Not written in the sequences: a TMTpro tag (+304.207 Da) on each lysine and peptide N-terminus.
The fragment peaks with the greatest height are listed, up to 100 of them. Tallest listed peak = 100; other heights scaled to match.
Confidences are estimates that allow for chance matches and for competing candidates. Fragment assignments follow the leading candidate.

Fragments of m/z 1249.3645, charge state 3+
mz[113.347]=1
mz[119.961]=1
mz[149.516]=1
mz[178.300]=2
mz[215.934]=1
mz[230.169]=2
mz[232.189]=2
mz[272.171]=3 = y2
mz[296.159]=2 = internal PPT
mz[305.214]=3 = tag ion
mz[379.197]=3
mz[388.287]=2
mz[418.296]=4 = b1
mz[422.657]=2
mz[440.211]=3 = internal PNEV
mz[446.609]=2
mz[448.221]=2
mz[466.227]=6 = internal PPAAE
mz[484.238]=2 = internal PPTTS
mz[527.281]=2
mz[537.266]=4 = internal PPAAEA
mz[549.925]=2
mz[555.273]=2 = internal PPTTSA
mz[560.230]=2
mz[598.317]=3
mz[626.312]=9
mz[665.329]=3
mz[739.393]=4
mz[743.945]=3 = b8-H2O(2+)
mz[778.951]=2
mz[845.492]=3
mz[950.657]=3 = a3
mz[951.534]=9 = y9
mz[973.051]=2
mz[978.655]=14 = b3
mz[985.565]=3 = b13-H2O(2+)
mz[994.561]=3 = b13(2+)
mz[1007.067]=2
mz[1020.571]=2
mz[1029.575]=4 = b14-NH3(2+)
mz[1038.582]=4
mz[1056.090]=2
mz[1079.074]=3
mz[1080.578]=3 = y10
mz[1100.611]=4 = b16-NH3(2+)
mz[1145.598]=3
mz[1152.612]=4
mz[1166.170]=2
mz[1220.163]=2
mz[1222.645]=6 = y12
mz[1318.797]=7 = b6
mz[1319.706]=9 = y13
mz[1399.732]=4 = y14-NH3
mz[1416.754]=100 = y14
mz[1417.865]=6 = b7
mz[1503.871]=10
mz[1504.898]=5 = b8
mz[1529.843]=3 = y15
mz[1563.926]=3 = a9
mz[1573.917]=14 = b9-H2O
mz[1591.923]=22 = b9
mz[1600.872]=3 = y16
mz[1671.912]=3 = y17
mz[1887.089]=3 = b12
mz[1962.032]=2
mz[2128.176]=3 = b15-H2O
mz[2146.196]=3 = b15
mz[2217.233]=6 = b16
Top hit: IQKPNEVSSPPTTSAAIPPAAEAQPLAAQPR
Match probability: 99%
Not ruled out: none
Formula: C153[13C]14H275N41[15N]4O51 | Calculated monoisotopic mass: 3745.0660 Da | Mass error: +1.5 ppm | Share of listed intensity explained: 75% | Protein: Myopalladin (Mypn, Q5DTJ9) | Residues: 376-406 | Organism: Mus musculus | Order not fixed by the main ion series: Q2-K3, P4-E6, P10-T12, A23-Q29, P30-R31

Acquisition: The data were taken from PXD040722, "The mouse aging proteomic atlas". The sample material stems from Mus musculus. Protein digestion was performed with trypsin. Run on Orbitrap Fusion Lumos.